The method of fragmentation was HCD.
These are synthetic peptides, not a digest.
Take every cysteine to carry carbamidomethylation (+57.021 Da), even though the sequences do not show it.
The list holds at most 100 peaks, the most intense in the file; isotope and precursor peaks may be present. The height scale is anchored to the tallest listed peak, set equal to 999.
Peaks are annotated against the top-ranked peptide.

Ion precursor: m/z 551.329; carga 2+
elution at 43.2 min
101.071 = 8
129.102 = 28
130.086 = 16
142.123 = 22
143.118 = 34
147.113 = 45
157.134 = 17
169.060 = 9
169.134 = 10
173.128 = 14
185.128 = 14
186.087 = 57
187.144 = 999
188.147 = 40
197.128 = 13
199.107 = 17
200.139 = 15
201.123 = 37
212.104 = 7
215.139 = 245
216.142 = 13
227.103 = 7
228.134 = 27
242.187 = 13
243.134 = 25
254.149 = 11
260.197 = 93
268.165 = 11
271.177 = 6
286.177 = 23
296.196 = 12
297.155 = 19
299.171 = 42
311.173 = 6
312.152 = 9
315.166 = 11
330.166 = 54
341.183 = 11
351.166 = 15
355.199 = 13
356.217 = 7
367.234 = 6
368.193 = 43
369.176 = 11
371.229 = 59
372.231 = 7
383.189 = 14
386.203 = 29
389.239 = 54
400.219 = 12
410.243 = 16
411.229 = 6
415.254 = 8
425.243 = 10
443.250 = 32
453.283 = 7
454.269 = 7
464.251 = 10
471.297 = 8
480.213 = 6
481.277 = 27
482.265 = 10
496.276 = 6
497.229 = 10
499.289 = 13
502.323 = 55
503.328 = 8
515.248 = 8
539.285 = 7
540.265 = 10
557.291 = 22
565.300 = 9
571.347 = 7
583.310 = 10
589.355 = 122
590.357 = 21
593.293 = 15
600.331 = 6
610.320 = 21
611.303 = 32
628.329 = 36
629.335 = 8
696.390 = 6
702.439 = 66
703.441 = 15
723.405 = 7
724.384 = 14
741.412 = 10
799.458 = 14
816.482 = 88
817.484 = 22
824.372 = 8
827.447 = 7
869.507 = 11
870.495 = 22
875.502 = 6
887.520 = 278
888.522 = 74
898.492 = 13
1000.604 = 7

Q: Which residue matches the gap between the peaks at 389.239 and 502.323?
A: Measured gap 113.084 versus residue mass 113.084: a match to leucine or isoleucine (L/I).

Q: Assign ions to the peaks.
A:
147.113 → y(1)
260.197 → y(2)
389.239 → y(3)
502.323 → y(4)
589.355 → y(5)
702.439 → y(6)
816.482 → y(7)
887.520 → y(8)
1000.604 → y(9)
215.139 → b(2)
286.177 → b(3)
400.219 → b(4)
600.331 → b(6)
129.102 → y(1)-H2O
130.086 → y(1)-NH3
242.187 → y(2)-H2O
371.229 → y(3)-H2O
571.347 → y(5)-H2O
799.458 → y(7)-NH3
869.507 → y(8)-H2O
870.495 → y(8)-NH3
197.128 → b(2)-H2O
268.165 → b(3)-H2O
383.189 → b(4)-NH3
496.276 → b(5)-NH3
583.310 → b(6)-NH3
696.390 → b(7)-NH3
187.144 → a(2)
157.134 → int(LA-CO)
173.128 → int(LS-CO)
185.128 → int(LA)
186.087 → int(AN)
200.139 → int(NL-CO)
201.123 → int(LS)
228.134 → int(NL)
243.134 → int(LE)
297.155 → int(NLS-H2O)
299.171 → int(LAN)
312.152 → int(SLE-H2O)
315.166 → int(NLS)
330.166 → int(SLE)
356.217 → int(LEL)
386.203 → int(ANLS)
443.250 → int(LSLE)
188.147 → a(2)+i
216.142 → b(2)+i
372.231 → y(3)-H2O+i
503.328 → y(4)+i
590.357 → y(5)+i
703.441 → y(6)+i
817.484 → y(7)+i
888.522 → y(8)+i

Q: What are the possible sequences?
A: TLANLSLELK [99%]